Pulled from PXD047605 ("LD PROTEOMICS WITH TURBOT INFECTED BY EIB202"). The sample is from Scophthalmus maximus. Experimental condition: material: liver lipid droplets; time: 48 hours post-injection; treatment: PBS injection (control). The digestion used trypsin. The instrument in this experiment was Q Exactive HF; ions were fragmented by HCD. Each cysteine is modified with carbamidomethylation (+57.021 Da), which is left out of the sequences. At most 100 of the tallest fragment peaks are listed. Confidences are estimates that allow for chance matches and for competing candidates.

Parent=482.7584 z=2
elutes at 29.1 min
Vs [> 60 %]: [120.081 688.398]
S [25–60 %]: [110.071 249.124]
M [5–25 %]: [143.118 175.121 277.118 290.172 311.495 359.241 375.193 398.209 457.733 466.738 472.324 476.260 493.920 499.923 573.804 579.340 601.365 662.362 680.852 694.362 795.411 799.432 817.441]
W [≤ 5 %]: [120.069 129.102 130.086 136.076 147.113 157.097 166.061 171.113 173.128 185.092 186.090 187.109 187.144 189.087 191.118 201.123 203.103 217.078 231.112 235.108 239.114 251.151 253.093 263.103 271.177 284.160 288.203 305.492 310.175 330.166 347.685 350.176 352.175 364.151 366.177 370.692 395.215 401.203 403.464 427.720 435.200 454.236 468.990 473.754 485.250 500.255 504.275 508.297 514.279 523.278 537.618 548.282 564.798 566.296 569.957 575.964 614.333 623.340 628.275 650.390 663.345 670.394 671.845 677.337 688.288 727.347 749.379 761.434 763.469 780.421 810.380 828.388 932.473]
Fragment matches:
| m/z | ion |
|---|---|
| 175.121 | y1 +R |
| 288.203 | y2 +I |
| 359.241 | y3 +A |
| 472.324 | y4 +L |
| 601.365 | y5 +E |
| 688.398 | y6 +S |
| 817.441 | y7 +E |
| 277.118 | b2 +FE |
| 364.151 | b3 +S |
| 271.177 | y2-NH3 |
| 670.394 | y6-H2O |
| 799.432 | y7-H2O |
| 249.124 | a2 |
| 473.754 | prec-H2O^2 |
| 330.166 | internal-SEL |
| 401.203 | internal-SELA |
| 120.081 | imm(F) |
Potential peptides:
* FESELAIR, probability 0.99
Monoisotopic mass: 963.5025 Da; Mass error: -0.3 ppm; Matched intensity: 49%; Bonds covered: 7 of 7; Observed mass: 963.502 Da